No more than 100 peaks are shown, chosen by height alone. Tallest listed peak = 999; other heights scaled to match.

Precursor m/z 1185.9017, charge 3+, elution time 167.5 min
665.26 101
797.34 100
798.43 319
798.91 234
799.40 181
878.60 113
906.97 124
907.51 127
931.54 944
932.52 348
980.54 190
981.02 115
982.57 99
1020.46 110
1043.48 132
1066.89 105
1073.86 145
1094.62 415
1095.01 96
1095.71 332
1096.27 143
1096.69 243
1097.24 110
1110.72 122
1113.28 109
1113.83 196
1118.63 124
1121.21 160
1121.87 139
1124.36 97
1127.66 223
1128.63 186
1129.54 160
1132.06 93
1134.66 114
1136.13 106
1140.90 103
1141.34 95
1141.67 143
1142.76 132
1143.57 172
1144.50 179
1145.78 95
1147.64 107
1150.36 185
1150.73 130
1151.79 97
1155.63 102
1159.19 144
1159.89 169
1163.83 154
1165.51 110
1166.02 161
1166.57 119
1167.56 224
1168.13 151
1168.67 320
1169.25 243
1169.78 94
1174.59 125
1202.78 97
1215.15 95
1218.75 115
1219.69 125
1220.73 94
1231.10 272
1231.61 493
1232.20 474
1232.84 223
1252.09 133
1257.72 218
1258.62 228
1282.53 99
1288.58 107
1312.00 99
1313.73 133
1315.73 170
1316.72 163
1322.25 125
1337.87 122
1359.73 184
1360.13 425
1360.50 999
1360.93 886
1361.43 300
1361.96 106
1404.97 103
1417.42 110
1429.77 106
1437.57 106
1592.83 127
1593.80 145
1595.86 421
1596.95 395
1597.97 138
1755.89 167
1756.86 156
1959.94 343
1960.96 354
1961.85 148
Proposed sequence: [iTRAQ8plex]-VGNIEYFGMGGYYGFPLQ[Deamidated]YYPYYGK[iTRAQ8plex] (weak, 55%)
Fragment assignments: y5 = 931.54 | y6 = 1094.62 | y7 = 1257.72 | y10++ = 798.91 | y13++ = 982.57 | y16++ = 1121.21 | y18++ = 1215.15 | y19++ = 1288.58 | b7 = 1127.66 | b9 = 1315.73 | b11 = 1429.77 | b12 = 1592.83 | b13 = 1755.89 | b13++ = 878.60 | b14++ = 906.97 | b15 = 1959.94 | b18++ = 1150.36 | b19++ = 1231.61 | b6 or b15++ = 980.54 | y5 M+1 = 932.52 | b7 M+1 = 1128.63 | b9 M+1 = 1316.72 | b12 M+1 = 1593.80 | b13 M+1 = 1756.86 | b15 M+1 = 1960.96

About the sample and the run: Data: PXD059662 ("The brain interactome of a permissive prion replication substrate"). Sample: Mus musculus. The study asks whether bank vole prion protein (BVPrP), a near-universal prion acceptor, has a different protein interaction network than mouse PrP in brain. Brains of knock-in mice expressing BVPrP, wild-type mice and PrP knockout controls were crosslinked in vivo by formaldehyde perfusion, PrP complexes were immunoprecipitated, and interactomes were compared by iTRAQ-labelled mass spectrometry. Experimental condition: material: brain; treatment: in vivo formaldehyde crosslinking (transcardiac perfusion); extract: anti-PrP immunoprecipitation eluate (HuM-D18 Fab), tryptic peptides. The protein sample was treated with trypsin for digestion. Spectra were recorded on Orbitrap Fusion using CID fragmentation. Fragment tolerance: 0.5 m/z.